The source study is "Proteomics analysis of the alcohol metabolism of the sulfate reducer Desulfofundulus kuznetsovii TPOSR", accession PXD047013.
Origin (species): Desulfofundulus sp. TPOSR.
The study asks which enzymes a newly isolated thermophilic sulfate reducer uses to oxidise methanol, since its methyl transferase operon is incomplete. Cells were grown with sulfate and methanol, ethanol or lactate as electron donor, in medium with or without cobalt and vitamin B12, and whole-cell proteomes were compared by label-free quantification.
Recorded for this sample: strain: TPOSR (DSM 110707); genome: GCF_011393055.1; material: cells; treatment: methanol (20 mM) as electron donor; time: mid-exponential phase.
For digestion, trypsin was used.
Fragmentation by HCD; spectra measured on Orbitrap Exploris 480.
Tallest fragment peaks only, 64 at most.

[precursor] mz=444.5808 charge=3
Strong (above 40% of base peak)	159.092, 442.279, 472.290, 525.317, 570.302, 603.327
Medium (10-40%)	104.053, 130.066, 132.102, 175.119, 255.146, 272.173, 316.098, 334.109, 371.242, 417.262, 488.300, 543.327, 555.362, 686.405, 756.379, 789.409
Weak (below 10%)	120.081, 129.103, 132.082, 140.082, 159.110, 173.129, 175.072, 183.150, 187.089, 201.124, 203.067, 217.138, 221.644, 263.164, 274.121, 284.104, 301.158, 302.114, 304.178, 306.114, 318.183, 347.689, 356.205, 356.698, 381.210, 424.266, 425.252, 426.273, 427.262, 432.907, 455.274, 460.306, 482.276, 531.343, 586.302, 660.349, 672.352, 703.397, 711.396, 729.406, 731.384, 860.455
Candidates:
1. RFLADWATVPR (confident)
PTMs: none
Molecular formula: C62H94N18O15
Monoisotopic mass: 1330.7146 Da
Intensity explained: 57%
Backbone bonds with an ion: 9 of 10
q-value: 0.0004
Order not shown by the fragments: R1-F2
Peaks accounted for:
b5 603.327
immonium W 159.092
y4 472.290
b10-H2O++ 570.302
y5-H2O 525.317
y5 543.327
y2 272.173
b6 789.409
y2-NH3 255.146
b4 488.300
y1 175.119
b3 417.262
y3 371.242
y6-H2O 711.396
TV internal 201.124
TV-CO internal 173.129
y6-H2O++ 356.205
DW-CO internal 274.121
immonium F 120.081
b5-NH3 586.302
a4 460.306
y5-H2O++ 263.164
DW internal 302.114
y6-NH3++ 356.698
y6 729.406
b2 304.178